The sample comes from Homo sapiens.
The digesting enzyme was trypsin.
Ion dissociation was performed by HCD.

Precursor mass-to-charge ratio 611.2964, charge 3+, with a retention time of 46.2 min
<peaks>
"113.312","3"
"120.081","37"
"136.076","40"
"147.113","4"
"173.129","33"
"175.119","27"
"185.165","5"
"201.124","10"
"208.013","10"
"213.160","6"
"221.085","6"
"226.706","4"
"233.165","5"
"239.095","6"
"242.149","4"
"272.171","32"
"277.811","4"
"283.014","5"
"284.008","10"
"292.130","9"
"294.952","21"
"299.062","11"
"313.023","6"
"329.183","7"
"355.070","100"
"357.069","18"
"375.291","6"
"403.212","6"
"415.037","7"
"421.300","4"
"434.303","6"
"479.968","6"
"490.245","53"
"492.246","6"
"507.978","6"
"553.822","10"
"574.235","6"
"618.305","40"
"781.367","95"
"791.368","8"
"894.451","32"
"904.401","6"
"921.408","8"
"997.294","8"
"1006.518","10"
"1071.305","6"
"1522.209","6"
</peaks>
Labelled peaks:
mz,ion
120.081,imm(F)
136.076,imm(Y)
173.129,a2
175.119,y1
201.124,b2
242.149,int(LQ)
272.171,y2
292.130,int(QY)
329.183,b3
403.212,y3
490.245,y4
492.246,b4
618.305,y5
781.367,y6
791.368,b7
894.451,y7
921.408,b8-NH3
Sequences that fit:
  SLQYGNQFIYQSMPR, almost certain, 99%
Modifications: none; Formula: C82H122N22O24S; Calculated mass: 1830.8723 Da; Precursor error: -2.7 ppm; Precursor neutral mass: 1830.867 Da